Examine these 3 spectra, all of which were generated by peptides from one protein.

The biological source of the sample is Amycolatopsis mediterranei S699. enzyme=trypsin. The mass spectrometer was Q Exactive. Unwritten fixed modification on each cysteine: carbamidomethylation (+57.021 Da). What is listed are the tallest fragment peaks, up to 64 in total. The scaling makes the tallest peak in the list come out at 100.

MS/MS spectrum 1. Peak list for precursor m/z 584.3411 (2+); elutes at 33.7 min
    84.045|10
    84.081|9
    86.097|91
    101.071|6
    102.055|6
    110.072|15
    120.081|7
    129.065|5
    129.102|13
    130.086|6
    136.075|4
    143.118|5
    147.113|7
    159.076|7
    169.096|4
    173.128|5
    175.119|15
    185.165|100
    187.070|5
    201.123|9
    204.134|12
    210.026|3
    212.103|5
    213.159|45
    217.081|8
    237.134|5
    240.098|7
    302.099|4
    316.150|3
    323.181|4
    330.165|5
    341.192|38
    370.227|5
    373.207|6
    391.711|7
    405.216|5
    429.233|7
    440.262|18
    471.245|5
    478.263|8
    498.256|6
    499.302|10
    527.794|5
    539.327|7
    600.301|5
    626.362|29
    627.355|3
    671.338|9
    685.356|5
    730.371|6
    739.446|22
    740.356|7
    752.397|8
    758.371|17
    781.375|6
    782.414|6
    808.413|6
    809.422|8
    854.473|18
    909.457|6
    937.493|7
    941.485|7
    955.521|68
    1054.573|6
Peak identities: 84.081 [immonium K-17], 86.097 [immonium L/I], 110.072 [immonium H], 129.102 [y1-18], 130.086 [y1-17], 147.113 [y1], 173.128 [int. VT-28], 185.165 [a2], 201.123 [int. VT], 204.134 [y2], 213.159 [b2], 217.081 [int. TD], 237.134 [int. VH], 316.150 [int. VTD], 323.181 [y3-18], 330.165 [int. TDL], 341.192 [y3], 370.227 [y7(2+)], 429.233 [b4], 440.262 [y4], 478.263 [y9(2+)], 527.794 [y10(2+)], 539.327 [y5], 626.362 [y6], 739.446 [y7], 854.473 [y8], 955.521 [y9]
Suggested sequence: LVTDLSVVHGK
Probability correct: 99%
Not ruled out: none

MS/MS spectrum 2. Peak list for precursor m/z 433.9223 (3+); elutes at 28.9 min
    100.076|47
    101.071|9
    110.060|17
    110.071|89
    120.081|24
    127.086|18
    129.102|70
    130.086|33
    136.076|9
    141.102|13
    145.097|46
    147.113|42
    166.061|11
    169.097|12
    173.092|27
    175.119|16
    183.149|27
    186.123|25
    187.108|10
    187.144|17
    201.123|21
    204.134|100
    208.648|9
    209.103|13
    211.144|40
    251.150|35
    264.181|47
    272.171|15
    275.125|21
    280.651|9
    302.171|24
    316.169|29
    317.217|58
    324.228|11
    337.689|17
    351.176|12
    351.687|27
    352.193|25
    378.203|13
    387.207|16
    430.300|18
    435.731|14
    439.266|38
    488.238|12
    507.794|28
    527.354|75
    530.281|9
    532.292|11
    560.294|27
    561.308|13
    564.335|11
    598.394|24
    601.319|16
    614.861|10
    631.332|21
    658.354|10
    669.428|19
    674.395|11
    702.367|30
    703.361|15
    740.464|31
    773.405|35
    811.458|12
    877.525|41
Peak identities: 110.071 [immonium H], 129.102 [y1-18], 130.086 [y1-17], 141.102 [int. AP-28], 145.097 [a2], 147.113 [y1], 169.097 [int. AP], 173.092 [b2], 183.149 [int. PL-28], 186.123 [y2-18], 187.108 [y2-17], 204.134 [y2], 209.103 [int. HA], 211.144 [int. PL], 251.150 [int. LH], 264.181 [y5(2+)], 275.125 [int. HH], 280.651 [b5(2+)], 316.169 [b6(2+)], 317.217 [y3], 324.228 [int. PLI], 351.176 [int. HAAA], 351.687 [b7(2+)], 378.203 [b8-18(2+)], 387.207 [b8(2+)], 430.300 [y4], 435.731 [b9(2+)], 439.266 [y9(2+)], 507.794 [y10(2+)], 527.354 [y5], 560.294 [b5], 564.335 [y11(2+)], 598.394 [y6], 614.861 [y12(2+)], 631.332 [b6], 669.428 [y7], 702.367 [b7], 740.464 [y8], 773.405 [b8], 877.525 [y9]
Suggested sequence: ATLHHAAAPLIGK
Probability correct: 99%
Not ruled out: none

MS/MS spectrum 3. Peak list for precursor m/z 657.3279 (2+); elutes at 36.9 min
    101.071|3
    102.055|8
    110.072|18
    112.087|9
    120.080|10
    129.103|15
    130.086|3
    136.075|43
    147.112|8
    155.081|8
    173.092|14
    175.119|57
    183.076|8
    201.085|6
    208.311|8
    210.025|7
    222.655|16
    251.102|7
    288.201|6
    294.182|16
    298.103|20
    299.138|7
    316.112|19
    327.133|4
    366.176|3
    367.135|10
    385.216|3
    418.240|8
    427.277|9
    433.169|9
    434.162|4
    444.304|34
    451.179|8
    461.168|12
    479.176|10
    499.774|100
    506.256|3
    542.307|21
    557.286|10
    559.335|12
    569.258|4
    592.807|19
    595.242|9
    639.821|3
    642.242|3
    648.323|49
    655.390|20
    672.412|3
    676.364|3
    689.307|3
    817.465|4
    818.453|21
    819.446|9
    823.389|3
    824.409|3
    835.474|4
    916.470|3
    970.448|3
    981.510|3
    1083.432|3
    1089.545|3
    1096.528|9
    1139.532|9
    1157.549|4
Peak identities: 102.055 [a1], 112.087 [immonium R-17], 136.075 [immonium Y], 173.092 [a2], 175.119 [y1], 183.076 [b2-18], 201.085 [b2], 298.103 [b3-18], 299.138 [int. YY-28], 316.112 [b3], 327.133 [int. YY], 385.216 [int. DLR], 418.240 [y6(2+)], 427.277 [y3-17], 444.304 [y3], 451.179 [a4], 461.168 [b4-18], 479.176 [b4], 499.774 [y7(2+)], 542.307 [y4-17], 557.286 [y8(2+)], 559.335 [y4], 592.807 [y9(2+)], 642.242 [b5], 648.323 [p-18(2+)], 655.390 [y5-17], 672.412 [y5], 817.465 [y6-18], 818.453 [y6-17], 835.474 [y6], 981.510 [y7-17], 1096.528 [y8-17], 1139.532 [b9]
Suggested sequence: EADYYIDLRR
Probability correct: 98%
Not ruled out: none
Probably mixed in: DNHIDPGDHFSETPDFK (3+), giving 147.112 [y1], 294.182 [y2], 367.135 [b3], 506.256 [y4], 595.242 [b5], 970.448 [y8]

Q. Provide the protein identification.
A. Orotate phosphoribosyltransferase (pyrE, A0A9R0UG48).

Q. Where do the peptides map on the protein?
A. LVTDLSVVHGK (17-27), EADYYIDLRR (35-44), ATLHHAAAPLIGK (45-57).

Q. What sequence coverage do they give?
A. Of 187 residues, they cover 34 (18%).